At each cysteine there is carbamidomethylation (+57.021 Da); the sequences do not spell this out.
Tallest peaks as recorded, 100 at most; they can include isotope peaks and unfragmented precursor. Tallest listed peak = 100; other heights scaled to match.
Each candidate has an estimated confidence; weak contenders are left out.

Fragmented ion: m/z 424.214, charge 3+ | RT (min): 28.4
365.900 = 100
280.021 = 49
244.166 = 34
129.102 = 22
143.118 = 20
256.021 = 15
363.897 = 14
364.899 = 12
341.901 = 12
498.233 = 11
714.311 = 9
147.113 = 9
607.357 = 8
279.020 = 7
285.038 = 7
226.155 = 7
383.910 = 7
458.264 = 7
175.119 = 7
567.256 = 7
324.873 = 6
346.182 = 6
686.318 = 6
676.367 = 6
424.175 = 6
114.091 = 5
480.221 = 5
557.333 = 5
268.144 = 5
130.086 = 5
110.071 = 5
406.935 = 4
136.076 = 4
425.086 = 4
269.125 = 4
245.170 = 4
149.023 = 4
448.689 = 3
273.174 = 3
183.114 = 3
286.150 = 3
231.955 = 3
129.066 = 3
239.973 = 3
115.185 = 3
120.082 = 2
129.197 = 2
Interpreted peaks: 129.102 is y1-H2O, 130.086 is y1-NH3, 147.113 is y1, 226.155 is y2-H2O, 244.166 is y2, 245.170 is y2 M+1, 268.144 is b2-H2O, 269.125 is b2-NH3, 286.150 is b2, 458.264 is y4, 480.221 is b4-H2O, 498.233 is b4, 557.333 is y5, 567.256 is b5-H2O, 686.318 is a6, 714.311 is b6
Best match: ERPDSEVDVPK (prob. 99%)
Modifications: none
Calculated monoisotopic mass: 1269.6201 Da
Matched intensity: 30%
Backbone bonds with an ion: 6 of 10
Measured neutral mass: 1269.620 Da

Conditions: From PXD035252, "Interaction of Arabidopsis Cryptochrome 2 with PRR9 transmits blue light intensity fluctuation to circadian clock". Sample source (organism): Arabidopsis thaliana. The study asks how blue light intensity reaches the Arabidopsis circadian clock, showing that CRY2 binds the clock protein PRR9 and limits its phosphorylation. Immunoprecipitation-mass spectrometry of PRR9-GFP from blue-light-exposed transgenic seedlings, in biological replicates, was used to map in vivo PRR9 phosphorylation sites. The sample: genotype: PRR9:PRR9-GFP transgenic; material: seedlings; treatment: blue light 40 µmol m-2 s-1; time: 5 h blue light from ZT0 (ZT5); medium: MS medium with 3% sucrose; extract: GFP-Trap immunoprecipitation of PRR9-GFP, on-bead trypsin digest. The digest was prepared with trypsin. Mass spectrometer Orbitrap Fusion Lumos, fragmentation HCD.